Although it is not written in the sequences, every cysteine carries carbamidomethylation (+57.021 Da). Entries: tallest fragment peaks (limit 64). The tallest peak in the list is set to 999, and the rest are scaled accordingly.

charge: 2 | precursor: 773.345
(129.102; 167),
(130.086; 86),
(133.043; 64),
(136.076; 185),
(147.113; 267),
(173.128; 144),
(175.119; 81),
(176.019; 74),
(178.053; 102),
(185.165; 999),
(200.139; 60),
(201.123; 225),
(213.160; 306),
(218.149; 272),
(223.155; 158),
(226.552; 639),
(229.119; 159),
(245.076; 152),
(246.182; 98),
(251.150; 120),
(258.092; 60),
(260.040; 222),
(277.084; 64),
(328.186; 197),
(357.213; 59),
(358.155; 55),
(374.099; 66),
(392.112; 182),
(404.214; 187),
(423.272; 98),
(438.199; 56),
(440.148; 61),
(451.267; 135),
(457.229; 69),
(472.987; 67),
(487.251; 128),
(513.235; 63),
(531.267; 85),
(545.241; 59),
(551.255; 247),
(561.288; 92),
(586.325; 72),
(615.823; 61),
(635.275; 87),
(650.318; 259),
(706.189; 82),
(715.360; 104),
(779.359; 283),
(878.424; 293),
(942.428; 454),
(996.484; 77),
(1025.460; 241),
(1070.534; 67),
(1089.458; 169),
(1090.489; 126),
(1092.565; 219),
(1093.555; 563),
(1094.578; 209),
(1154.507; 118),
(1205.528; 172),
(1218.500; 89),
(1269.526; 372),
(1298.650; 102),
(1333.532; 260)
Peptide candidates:
#1 VLDEM(+15.99)YEVM(+15.99)GEAK (firm, 99%)
PTMs: oxidation on M5 and oxidation on M9
Chemical formula: C65H104N14O25S2
Monoisotopic mass: 1544.6738 Da
Intensity explained: 61%
Bond coverage: 10 of 12
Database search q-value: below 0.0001
Protein's organism: Fervidobacterium pennivorans
Order taken from the database: V1-L2, G10-E11
Ion assignments:
185.165,a2+
942.428,y8+
1269.526,y11-CH4SO+
213.160,b2+
878.424,y8-CH4SO+
779.359,y7+
218.149,y2+
147.113,y1+
1333.532,y11+
650.318,y6+
551.255,y5+
1025.460,y9-CH4SO+
201.123,y2-NH3+
328.186,b3+
404.214,y4+
136.076,imm. Y
392.112,internal DEM(+15.99)
1089.458,y9+
129.102,y1-H2O+
229.119,internal LD
245.076,internal DE
487.251,y5-CH4SO+
1154.507,y10-CH4SO+
715.360,y7-CH4SO+
1218.500,y10+
130.086,y1-NH3+
457.229,b4+
374.099,internal DEM(+15.99)-H2O
277.084,internal EM(+15.99)
440.148,internal EM(+15.99)Y
200.139,y2-H2O+

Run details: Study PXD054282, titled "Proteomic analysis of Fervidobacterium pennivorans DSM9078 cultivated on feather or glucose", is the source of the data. Taxonomy: Fervidobacterium pennivorans DSM 9078. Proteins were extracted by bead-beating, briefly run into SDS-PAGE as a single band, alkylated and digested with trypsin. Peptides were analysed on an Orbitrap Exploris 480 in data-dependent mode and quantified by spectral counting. The protease here was trypsin. Spectra were acquired on Orbitrap Exploris 480.